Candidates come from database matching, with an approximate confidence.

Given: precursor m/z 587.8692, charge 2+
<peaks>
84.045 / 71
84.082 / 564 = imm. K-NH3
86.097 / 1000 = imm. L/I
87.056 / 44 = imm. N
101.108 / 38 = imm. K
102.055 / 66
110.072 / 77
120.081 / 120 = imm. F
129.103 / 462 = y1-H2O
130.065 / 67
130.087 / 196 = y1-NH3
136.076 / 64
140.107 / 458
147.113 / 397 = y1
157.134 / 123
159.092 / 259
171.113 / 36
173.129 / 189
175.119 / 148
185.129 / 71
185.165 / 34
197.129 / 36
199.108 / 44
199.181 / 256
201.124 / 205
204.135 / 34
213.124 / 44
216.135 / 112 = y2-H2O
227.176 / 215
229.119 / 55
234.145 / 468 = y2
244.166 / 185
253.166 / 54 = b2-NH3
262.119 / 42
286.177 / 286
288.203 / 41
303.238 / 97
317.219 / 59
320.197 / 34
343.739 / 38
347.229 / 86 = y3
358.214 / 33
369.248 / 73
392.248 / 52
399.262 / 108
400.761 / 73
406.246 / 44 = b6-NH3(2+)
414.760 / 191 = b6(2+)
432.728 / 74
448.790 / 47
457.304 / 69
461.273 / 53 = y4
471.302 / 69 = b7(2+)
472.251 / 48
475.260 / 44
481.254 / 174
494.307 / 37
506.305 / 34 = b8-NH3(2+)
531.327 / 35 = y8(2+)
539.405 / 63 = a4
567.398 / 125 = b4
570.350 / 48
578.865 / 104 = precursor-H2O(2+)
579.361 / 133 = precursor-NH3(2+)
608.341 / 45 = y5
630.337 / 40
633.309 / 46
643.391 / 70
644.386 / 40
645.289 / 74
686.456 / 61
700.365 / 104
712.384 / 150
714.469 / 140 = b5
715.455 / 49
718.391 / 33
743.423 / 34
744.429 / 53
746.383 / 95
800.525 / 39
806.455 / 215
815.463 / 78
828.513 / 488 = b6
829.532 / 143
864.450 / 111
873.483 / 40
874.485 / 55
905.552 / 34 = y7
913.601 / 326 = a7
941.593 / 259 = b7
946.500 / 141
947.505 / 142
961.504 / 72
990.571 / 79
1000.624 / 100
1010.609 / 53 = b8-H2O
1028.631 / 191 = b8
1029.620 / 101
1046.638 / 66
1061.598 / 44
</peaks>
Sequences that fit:
#1 IRK(+56.03)LFNLSK (confidence 90%)
Molecular formula: C55H95N15O13
Precursor error: +0.4 ppm
Share of listed intensity explained: 48%
Backbone bonds with an ion: 7 of 8
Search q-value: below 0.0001
From protein: Small ribosomal subunit protein eS6 (RPS6, P62753)
Residues: 141-149
Protein's organism: Homo sapiens
Neutral mass: 1173.724 Da
Stretches of unproven order: K3-L4

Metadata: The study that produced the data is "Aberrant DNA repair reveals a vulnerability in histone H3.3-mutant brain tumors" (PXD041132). Taxonomy: Homo sapiens. Sample conditions: strain: U2OS; material: cells (histone gel bands from total extract). Enzyme used for proteolysis: trypsin. MS/MS on Q Exactive HF, fragmentation by HCD.